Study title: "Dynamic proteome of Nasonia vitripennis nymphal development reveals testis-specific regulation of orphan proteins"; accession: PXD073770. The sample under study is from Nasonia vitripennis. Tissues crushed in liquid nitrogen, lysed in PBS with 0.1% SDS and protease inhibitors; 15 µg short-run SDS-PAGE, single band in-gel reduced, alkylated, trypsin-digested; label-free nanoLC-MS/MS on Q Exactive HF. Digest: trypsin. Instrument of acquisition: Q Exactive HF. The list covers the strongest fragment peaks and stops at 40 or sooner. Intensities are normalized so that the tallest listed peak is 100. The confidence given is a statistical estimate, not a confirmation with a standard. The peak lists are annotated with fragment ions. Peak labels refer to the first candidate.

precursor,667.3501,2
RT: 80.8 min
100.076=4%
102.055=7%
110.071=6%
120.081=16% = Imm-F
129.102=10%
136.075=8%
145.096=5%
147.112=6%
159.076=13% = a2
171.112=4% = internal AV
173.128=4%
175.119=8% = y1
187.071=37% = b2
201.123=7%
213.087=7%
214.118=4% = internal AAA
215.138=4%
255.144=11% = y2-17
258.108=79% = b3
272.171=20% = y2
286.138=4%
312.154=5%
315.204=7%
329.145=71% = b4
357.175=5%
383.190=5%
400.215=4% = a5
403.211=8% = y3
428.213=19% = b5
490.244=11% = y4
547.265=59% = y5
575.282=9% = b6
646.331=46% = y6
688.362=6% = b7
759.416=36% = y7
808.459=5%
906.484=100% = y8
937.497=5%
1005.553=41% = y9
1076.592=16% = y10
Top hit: DAAAVFLVGSMPR
Est. probability: 0.99
Mods: none; Chemical formula: C59H96N16O17S; Precursor mass error: -0.3 ppm; Cleavages seen: 11 of 12; Source protein: Malate dehydrogenase (100119291, A0A7M7G6L7); Species: Nasonia vitripennis; Neutral mass: 1332.686 Da; Order not fixed by the main ion series: D1-A2